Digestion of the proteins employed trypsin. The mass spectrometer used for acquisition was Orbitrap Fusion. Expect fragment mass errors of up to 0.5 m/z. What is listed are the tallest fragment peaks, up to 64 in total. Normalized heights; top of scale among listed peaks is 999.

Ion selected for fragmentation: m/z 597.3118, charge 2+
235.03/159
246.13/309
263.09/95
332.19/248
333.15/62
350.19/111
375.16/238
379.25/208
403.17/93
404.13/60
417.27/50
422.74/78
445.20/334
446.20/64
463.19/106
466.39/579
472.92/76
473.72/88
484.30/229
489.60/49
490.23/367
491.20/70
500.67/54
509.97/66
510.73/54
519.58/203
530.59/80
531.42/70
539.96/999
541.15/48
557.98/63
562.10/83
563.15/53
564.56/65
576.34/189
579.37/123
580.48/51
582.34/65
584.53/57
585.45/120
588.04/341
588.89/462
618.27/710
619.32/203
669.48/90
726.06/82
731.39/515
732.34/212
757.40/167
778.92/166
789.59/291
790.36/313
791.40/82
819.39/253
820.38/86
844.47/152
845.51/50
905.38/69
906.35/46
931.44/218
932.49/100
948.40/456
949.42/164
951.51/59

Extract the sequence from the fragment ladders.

Neutral precursor mass: 1192.609 Da, from m/z 597.3118 at charge 2+.

y-ion ladder, read starting at the C-terminus, from H2O plus a proton (19.018):
y2 246.13: +227.11 = possibly A + R, or K/Q + V, or L/I + N (order not shown)
y3 375.16: +129.03 = E
y4 490.23: +115.07 = D
y5 618.27: +128.04 = K/Q
y6 731.39: +113.12 = L/I
y7 844.47: +113.08 = L/I
y8 931.44: +86.97 = S
Intact peptide (MH+) less the final y ion: 262.18 = possibly D + F, or D + M(+15.99), or M + M, or V + Y (order not shown)

b series, read from the N-terminus, beginning at a proton (1.007):
b2 263.09: +262.08 = possibly D + F, or D + M(+15.99), or M + M, or V + Y (order not shown)
b3 350.19: +87.10 = S
b4 463.19: +113.00 = L/I
b5 576.34: +113.15 = L/I
b7 819.39: +243.05 = possibly D + K/Q, or E + N, or G + W, or R + S (order not shown)
b8 948.40: +129.01 = E
Last b ion to whole peptide (MH+, less water): 227.21 = possibly A + R, or K/Q + V, or L/I + N (order not shown)

Putting the steps together: [gap 262.08]SLL(K/Q)DE[gap 227.11]. This is not a full sequence. Any L could be I.

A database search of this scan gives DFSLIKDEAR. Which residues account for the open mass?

- DF: calculated 262.095, observed 262.08
- AR: calculated 227.138, observed 227.11
The peptide's calculated mass is 1192.609 Da.

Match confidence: confident
Fragment ions: 246.13 y2 | 375.16 y3 | 490.23 y4 | 618.27 y5 | 731.39 y6 | 844.47 y7 | 422.74 y7++ | 931.44 y8 | 466.39 y8++ | 539.96 y9++ | 263.09 b2 | 350.19 b3 | 463.19 b4 | 576.34 b5 | 819.39 b7 | 948.40 b8 | 445.20 b4-H2O | 235.03 a2 | 588.04 precursor-H2O++ | 491.20 y4 isotope | 619.32 y5 isotope | 732.34 y6 isotope | 820.38 b7 isotope | 845.51 y7 isotope | 932.49 y8 isotope | 949.42 b8 isotope